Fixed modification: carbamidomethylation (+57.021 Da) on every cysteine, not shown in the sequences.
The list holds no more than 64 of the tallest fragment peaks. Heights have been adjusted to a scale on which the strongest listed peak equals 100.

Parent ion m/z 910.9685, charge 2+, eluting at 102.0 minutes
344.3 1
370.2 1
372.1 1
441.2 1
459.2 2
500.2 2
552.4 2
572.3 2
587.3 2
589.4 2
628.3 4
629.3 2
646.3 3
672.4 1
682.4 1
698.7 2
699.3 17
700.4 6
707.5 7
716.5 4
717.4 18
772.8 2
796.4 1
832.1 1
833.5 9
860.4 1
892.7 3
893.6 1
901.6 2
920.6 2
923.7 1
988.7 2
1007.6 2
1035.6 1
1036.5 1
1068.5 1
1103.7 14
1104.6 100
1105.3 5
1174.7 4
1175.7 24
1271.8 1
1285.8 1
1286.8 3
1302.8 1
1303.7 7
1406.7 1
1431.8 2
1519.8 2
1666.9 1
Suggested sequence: EFIQQAPSSPSYALFK[+8.0142]
Match probability: 50%
Competing matches: EFIQQAPSSPSYAIFK[+8.0142], probability 50%
Explained peaks, assuming the first: 500.2 -> b4-H2O | 628.3 -> b5-H2O | 646.3 -> b5 | 699.3 -> b6-H2O | 707.5 -> y13-H2O^2+ | 716.5 -> y13^2+ | 717.4 -> b6 | 833.5 -> y7 | 988.7 -> b9 | 1007.6 -> y9 | 1104.6 -> y10 | 1175.7 -> y11 | 1286.8 -> y12-NH3 | 1303.7 -> y12 | 1406.7 -> b13 | 1519.8 -> b14 | 1666.9 -> b15

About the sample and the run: Source species: Staphylococcus aureus subsp. aureus str. Newman. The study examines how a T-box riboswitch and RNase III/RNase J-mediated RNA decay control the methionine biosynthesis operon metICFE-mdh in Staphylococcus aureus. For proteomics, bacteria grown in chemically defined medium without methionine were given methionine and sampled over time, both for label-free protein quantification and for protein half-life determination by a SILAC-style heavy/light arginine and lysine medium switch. Protein cleavage by trypsin. Precursor fragmentation: CID. Fragments were measured at unit resolution, so match them within 0.5 m/z.